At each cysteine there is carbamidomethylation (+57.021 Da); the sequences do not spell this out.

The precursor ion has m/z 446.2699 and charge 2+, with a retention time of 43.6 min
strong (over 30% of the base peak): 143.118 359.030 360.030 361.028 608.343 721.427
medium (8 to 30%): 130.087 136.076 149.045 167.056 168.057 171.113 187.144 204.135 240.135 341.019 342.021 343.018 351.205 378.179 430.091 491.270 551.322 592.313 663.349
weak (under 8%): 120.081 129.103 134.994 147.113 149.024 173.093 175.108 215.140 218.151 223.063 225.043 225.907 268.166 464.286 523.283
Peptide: GLLGSLFGK
ID confidence: almost certain
Other candidates: none in contention
Mods: none; Formula: C42H70N10O11; Calculated monoisotopic mass: 890.5226 Da; Mass error: +3.0 ppm; Matched intensity: 35%; Backbone bonds with an ion: 7 of 8; Measured neutral mass: 890.525 Da; Residues the ladder does not order: G1-L2
Peaks accounted for: y1 = 147.113; y2 = 204.135; y3 = 351.205; y4 = 464.286; y5 = 551.322; y6 = 608.343; y7 = 721.427; b2 = 171.113; y1-H2O = 129.103; y1-NH3 = 130.087; a2 = 143.118; imm(F) = 120.081
Likely interfering peptide: TTLTAAIATICAK (3+), giving y2 = 218.151; y3 = 378.179; y4 = 491.270; y5 = 592.313; y6 = 663.349

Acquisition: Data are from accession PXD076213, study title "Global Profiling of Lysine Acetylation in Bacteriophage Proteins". Proteins were subjected to digestion with trypsin. Peptides were fragmented with HCD and the spectra were recorded on Q Exactive HF.